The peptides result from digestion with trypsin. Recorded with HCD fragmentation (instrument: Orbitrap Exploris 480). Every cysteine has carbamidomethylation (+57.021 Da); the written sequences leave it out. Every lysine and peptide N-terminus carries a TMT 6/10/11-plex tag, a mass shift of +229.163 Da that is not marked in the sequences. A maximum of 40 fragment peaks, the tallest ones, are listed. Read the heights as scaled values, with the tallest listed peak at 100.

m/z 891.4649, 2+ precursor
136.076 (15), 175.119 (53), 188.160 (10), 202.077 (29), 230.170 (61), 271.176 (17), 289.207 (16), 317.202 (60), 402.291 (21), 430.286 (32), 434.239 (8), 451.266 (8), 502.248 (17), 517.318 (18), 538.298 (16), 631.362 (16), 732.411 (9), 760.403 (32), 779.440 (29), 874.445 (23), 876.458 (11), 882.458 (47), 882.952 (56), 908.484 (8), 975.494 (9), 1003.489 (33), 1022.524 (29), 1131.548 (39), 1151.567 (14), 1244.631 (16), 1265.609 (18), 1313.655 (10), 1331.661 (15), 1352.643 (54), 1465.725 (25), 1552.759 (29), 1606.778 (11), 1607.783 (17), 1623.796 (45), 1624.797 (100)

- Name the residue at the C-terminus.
  Arginine, i.e. R.

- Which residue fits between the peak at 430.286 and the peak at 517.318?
  Difference 87.032, in line with serine (S) (residue mass 87.032).

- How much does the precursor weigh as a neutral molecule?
  Taking the proton mass 1.00728 off the m/z and then multiplying by 2 gives 1780.915 Da.

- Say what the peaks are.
  175.119 -> y1+ +R; 451.266 -> y3+ +YL; 538.298 -> y4+ +S; 779.440 -> y6+ +QI; 908.484 -> y7+ +E; 1022.524 -> y8+ +N; 1151.567 -> y9+ +E; 1265.609 -> y10+ +N; 1352.643 -> y11+ +S; 1465.725 -> y12+ +I; 317.202 -> b1+ +S; 430.286 -> b2+ +I; 517.318 -> b3+ +S; 631.362 -> b4+ +N; 760.403 -> b5+ +E; 874.445 -> b6+ +N; 1003.489 -> b7+ +E; 1131.548 -> b8+ +Q; 1244.631 -> b9+ +I; 1331.661 -> b10+ +S; 271.176 -> y2-NH3+; 434.239 -> y3-NH3+; 1313.655 -> b10-H2O+; 289.207 -> a1+; 402.291 -> a2+; 732.411 -> a5+; 975.494 -> a7+; 882.458 -> parent-H2O++; 882.952 -> parent-NH3++; 136.076 -> imm. Y; 230.170 -> intact tag

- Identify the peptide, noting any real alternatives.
  SISNENEQISYLR (prob. 99%)

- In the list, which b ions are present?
  b1, b2, b3, b4, b5, b6, b7, b8, b9 and b10.

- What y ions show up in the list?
  y1, y3, y4, y6, y7, y8, y9, y10, y11 and y12.

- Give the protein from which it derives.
  Deoxyguanosinetriphosphate triphosphohydrolase (EU348_08215, A0A411DU02, Chryseobacterium indologenes), residues 294 to 306.